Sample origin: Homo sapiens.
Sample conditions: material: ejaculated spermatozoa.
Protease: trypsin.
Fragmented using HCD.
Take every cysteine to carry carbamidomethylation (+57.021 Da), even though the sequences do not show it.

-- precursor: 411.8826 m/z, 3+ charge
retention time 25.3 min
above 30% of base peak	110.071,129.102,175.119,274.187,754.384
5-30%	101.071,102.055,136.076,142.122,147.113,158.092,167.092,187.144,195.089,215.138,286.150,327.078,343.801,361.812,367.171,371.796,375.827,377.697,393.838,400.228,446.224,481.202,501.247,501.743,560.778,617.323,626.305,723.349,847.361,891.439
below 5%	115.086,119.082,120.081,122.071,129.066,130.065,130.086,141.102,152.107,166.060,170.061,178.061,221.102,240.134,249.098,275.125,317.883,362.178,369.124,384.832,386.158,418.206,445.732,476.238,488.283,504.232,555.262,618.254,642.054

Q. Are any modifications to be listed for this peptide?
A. Yes, report deamidation on N8.

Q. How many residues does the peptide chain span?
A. It contains 10 residues.

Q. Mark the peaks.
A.
101.07  imm(Q)
102.06  imm(E)
110.07  imm(H)
158.09  y1-NH3
175.12  y1
187.14  a2
215.14  b2
274.19  y2
275.13  HH internal
367.17  TQH internal
377.70  y6++
446.22  y7++
481.20  HEVN[Deamidated] internal
488.28  y4
501.25  y8-H2O++
501.74  y8-NH3++
504.23  TQHH internal
560.78  y9++
617.32  b5
754.38  y6
891.44  y7

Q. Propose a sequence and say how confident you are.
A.
* LTQHHEVN[Deamidated]VR 99%

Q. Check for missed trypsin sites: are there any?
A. None.

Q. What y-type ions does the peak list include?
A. y1, y2, y4, y6, y7 and y9.